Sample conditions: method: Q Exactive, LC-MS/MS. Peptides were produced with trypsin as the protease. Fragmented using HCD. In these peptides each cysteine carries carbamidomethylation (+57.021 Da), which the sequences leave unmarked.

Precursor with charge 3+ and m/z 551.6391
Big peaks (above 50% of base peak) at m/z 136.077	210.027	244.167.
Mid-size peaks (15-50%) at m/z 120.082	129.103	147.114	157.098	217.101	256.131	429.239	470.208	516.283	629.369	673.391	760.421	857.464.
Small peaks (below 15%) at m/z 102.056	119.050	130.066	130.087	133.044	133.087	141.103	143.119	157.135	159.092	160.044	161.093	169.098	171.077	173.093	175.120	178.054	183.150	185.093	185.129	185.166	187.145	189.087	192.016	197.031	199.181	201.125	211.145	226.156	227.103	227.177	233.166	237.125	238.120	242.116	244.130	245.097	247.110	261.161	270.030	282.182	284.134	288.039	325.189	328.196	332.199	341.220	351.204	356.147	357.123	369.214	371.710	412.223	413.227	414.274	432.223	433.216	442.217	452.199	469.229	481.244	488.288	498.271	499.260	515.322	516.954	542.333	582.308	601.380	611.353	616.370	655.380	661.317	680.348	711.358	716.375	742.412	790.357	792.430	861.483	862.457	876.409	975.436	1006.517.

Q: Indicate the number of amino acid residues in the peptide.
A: 16 residues long.

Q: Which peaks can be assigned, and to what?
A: F immonium = 120.082 | y1-H2O+ = 129.103 | y1-NH3+ = 130.087 | Y immonium = 136.077 | int(PA-CO) = 141.103 | y1+ = 147.114 | a2+ = 157.098 | int(AL-CO) = 157.135 | int(TS-CO) = 161.093 | int(PA) = 169.098 | int(TS-H2O) = 171.077 | int(LP-CO) = 183.150 | b2+ = 185.093 | int(AL) = 185.129 | int(TS) = 189.087 | int(LP) = 211.145 | y2-H2O+ = 226.156 | int(LF-CO) = 233.166 | b3-H2O+ = 238.120 | y2+ = 244.167 | b3+ = 256.131 | int(LF) = 261.161 | int(PAL) = 282.182 | y7-H2O++ = 328.196 | int(ALF) = 332.199 | a4+ = 341.220 | b4-H2O+ = 351.204 | b4+ = 369.214 | y8-H2O++ = 371.710 | y4+ = 414.274 | a5+ = 488.288 | b5-H2O+ = 498.271 | y5+ = 515.322 | b5+ = 516.283 | int(PALFI) = 542.333 | b6-H2O+ = 611.353 | y6+ = 616.370 | b6+ = 629.369 | y7-H2O+ = 655.380 | y7+ = 673.391 | y8-H2O+ = 742.412 | y8+ = 760.421 | b7+ = 792.430 | y10-H2O+ = 1006.517

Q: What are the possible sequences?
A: SPALFIYTSGTTGLPK [high]

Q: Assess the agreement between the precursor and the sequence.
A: Computed m/z 551.6347, giving +8.1 ppm error.

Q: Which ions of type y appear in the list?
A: y1, y2, y4, y5, y6, y7 and y8.